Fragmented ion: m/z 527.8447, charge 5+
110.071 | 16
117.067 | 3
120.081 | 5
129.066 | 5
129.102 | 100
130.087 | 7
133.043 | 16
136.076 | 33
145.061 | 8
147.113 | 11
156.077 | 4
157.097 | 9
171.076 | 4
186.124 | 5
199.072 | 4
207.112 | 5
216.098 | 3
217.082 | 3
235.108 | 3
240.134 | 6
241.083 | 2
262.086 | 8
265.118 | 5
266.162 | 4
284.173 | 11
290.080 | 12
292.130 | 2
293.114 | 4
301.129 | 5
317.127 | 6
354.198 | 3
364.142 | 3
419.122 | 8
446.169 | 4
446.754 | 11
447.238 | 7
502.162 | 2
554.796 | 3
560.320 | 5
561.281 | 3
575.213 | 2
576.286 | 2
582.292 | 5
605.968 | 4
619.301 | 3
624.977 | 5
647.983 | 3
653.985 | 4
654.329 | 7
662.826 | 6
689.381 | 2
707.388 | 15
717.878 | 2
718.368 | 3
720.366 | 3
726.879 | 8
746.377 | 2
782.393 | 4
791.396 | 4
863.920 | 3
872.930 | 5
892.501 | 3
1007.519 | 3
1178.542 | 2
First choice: GVC(cam)EETSGAYEKTDTDGKFLYHK (99%)
Calculated monoisotopic mass: 2634.1908 Da
Explained intensity: 90%
Cleavages seen: 19 of 22
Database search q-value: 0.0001
Peaks accounted for:
ion	m/z
y1	147.113
y2	284.173
y3	447.238
y4	560.320
y5	707.388
y5(2+)	354.198
y7	892.501
y7(2+)	446.754
y8	1007.519
y9(2+)	554.796
y11(2+)	662.826
y12(2+)	726.879
y13(2+)	791.396
y14(2+)	872.930
y14(3+)	582.292
y15(3+)	605.968
y16(3+)	624.977
y17(3+)	653.985
b2	157.097
b3	317.127
b4	446.169
b5	575.213
y1-17	130.087
y2-18	266.162
y12-18(2+)	717.878
y12-17(2+)	718.368
y13-18(2+)	782.393
y14-18(2+)	863.920
a2	129.102
internal SG-28	117.067
internal GA	129.066
internal SG	145.061
internal GK	186.124
internal TD-18	199.072
internal AY-28	207.112
internal SGA	216.098
internal TD	217.082
internal AY	235.108
internal C(cam)E-28	262.086
internal YE-28	265.118
internal C(cam)E	290.080
internal GAY	292.130
internal YE	293.114
internal YH	301.129
internal C(cam)EE	419.122
internal FLYH	561.281
H immonium	110.071
F immonium	120.081
C(cam) immonium	133.043
Y immonium	136.076

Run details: Taxonomy: Homo sapiens. The digestion used trypsin. Acquired with HCD fragmentation.